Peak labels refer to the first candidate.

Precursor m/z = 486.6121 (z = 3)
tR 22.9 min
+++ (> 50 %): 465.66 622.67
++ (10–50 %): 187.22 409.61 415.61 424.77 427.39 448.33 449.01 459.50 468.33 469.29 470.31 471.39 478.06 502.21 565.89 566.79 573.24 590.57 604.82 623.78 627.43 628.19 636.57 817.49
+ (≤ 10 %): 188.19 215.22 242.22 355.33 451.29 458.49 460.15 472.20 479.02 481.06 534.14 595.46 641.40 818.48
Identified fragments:
- y6, 817.49
- y6^2, 409.61
- y8^2, 502.21
- y9^2, 565.89
- y10^2, 622.67
- b2, 215.22
- b6, 641.40
- b11^2, 627.43
- a2 or y1-H2O, 187.22
- y6 M+1, 818.48
Suggested sequence: DVIKGKPVRIM(ox)W
Est. probability: 98%
Close rivals: nothing close
PTMs: oxidation on M11 | Chemical formula: C67H112N18O16S | Theoretical neutral mass: 1456.8224 Da | Explained intensity: 34% | Bonds covered: 5 of 11 | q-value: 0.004 | Measured neutral mass: 1456.814 Da | Stretches of unproven order: D1-V2, G5-K6, P7-M11

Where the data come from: Material from Homo sapiens was analysed. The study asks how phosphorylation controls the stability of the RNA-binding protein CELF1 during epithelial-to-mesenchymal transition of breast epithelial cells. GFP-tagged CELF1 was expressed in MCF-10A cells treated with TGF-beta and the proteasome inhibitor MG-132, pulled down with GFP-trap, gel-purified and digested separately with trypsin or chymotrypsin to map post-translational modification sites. Peptides were produced with chymotrypsin as the protease. Peptides were fragmented with CID and the spectra were recorded on Orbitrap Fusion Lumos. Expect fragment mass errors of up to 0.5 m/z.